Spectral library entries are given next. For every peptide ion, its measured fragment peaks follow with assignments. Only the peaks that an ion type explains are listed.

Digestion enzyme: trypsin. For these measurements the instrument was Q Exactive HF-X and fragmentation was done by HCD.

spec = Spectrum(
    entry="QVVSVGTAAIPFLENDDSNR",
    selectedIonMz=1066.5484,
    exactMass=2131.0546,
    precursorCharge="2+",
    data={101.07: (0.04, "a1"), 175.12: (0.03, "y1"), 200.14: (0.18, "a2"), 210.13: (0.05, "b2-H2O"), 211.11: (0.03, "b2-NH3"), 228.14: (0.31, "b2"), 309.20: (0.07, "b3-H2O"), 310.18: (0.06, "b3-NH3"), 327.21: (0.14, "b3"), 376.20: (0.11, "y3"), 396.23: (0.18, "b4-H2O"), 414.24: (0.11, "b4"), 491.23: (0.08, "y4"), 495.30: (0.11, "b5-H2O"), 513.31: (0.04, "b5"), 553.31: (0.02, "b6-NH3"), 570.33: (0.03, "b6"), 653.37: (0.03, "b7-H2O"), 720.30: (0.06, "y6"), 724.41: (0.06, "b8-H2O"), 742.42: (0.03, "b8"), 795.45: (0.07, "b9-H2O"), 813.46: (0.08, "b9"), 849.34: (0.06, "y7"), 908.53: (0.05, "b10-H2O"), 926.55: (0.03, "b10"), 962.43: (0.04, "y8"), 1057.54: (0.05, "prec-H2O^2"), 1189.53: (0.04, "y10-NH3"), 1206.55: (1.00, "y10"), 1319.64: (0.14, "y11"), 1390.68: (0.16, "y12"), 1461.71: (0.08, "y13"), 1562.76: (0.05, "y14"), 1619.79: (0.19, "y15"), 1718.87: (0.03, "y16"), 1805.90: (0.05, "y17")}
)
Est. probability: 0.99

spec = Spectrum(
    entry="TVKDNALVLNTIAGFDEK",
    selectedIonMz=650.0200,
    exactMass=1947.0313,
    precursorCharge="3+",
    data={120.08: (0.49, "immonium F"), 129.10: (0.41, "y1-H2O"), 130.09: (0.16, "y1-NH3"), 147.11: (0.36, "y1"), 173.13: (0.31, "a2"), 201.13: (0.20, "b2"), 258.15: (0.18, "y2-H2O"), 391.19: (0.17, "y3"), 595.28: (0.52, "y5"), 629.33: (0.40, "b6"), 666.32: (1.00, "y6"), 742.42: (0.43, "b7"), 779.40: (0.38, "y7"), 841.49: (0.43, "b8"), 880.45: (0.26, "y8"), 977.47: (0.18, "y9-NH3"), 994.49: (0.34, "y9")}
)
Est. probability: 0.90

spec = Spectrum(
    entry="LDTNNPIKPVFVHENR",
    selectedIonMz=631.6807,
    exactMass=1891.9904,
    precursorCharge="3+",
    data={110.07: (0.19, "immonium H"), 120.08: (0.27, "immonium F"), 175.12: (0.14, "y1"), 201.13: (0.37, "a2"), 229.12: (0.46, "b2"), 278.14: (0.30, "y4^2"), 289.17: (0.26, "y2"), 339.25: (0.18, "internal PIK"), 418.21: (0.21, "y3"), 499.27: (0.33, "y8^2"), 555.27: (0.58, "y4"), 555.64: (0.16, "y14^3"), 555.97: (0.18, "y14^3+i"), 558.26: (0.14, "b5"), 563.32: (0.25, "y9^2"), 626.00: (0.16, "prec-NH3^3"), 654.34: (0.23, "y5"), 668.39: (0.40, "y11^2"), 801.41: (0.26, "y6"), 832.96: (0.26, "y14^2"), 890.47: (0.29, "y15^2"), 997.53: (1.00, "y8")}
)
Est. probability: 0.99